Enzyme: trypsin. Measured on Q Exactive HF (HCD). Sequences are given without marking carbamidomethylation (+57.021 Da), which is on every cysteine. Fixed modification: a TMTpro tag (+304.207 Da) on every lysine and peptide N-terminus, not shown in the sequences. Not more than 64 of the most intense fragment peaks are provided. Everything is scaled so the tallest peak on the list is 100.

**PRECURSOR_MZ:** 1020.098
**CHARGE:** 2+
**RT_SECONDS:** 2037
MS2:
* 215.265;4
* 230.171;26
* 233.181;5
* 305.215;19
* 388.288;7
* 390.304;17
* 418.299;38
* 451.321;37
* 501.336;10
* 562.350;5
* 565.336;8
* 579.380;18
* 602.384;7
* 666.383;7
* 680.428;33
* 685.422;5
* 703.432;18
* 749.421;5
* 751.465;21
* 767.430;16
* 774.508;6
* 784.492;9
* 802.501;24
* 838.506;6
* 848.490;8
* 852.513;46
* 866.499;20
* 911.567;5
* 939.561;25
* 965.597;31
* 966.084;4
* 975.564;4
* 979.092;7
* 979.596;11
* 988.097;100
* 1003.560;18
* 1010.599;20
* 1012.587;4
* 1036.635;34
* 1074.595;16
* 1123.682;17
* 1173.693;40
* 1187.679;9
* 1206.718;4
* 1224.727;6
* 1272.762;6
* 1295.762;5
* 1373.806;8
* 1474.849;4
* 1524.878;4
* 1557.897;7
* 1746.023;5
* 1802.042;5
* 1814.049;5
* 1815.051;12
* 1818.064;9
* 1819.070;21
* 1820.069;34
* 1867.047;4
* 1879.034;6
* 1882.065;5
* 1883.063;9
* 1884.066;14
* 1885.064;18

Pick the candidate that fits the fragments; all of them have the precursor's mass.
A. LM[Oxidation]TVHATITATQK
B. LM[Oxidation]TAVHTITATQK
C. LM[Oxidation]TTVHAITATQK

C = LM[Oxidation]TTVHAITATQK.

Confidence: 0.99
Ions assigned: 305.215 = whole tag, 390.304 = a1, 418.299 = b1, 451.321 = y1, 501.336 = b2-CH4SO, 562.350 = y2-NH3, 565.336 = b2, 579.380 = y2, 602.384 = b3-CH4SO, 666.383 = b3, 680.428 = y3, 703.432 = b4-CH4SO, 749.421 = b4-H2O, 751.465 = y4, 767.430 = b4, 802.501 = b5-CH4SO, 838.506 = a5, 848.490 = b5-H2O, 852.513 = y5, 866.499 = b5, 939.561 = b6-CH4SO, 965.597 = y6, 975.564 = a6, 988.097 = p-CH4SO²⁺, 1003.560 = b6, 1010.599 = b7-CH4SO, 1036.635 = y7, 1074.595 = b7, 1123.682 = b8-CH4SO, 1173.693 = y8, 1187.679 = b8, 1224.727 = b9-CH4SO, 1272.762 = y9, 1295.762 = b10-CH4SO, 1373.806 = y10, 1474.849 = y11, 1524.878 = b12-CH4SO, 1557.897 = y12-CH4SO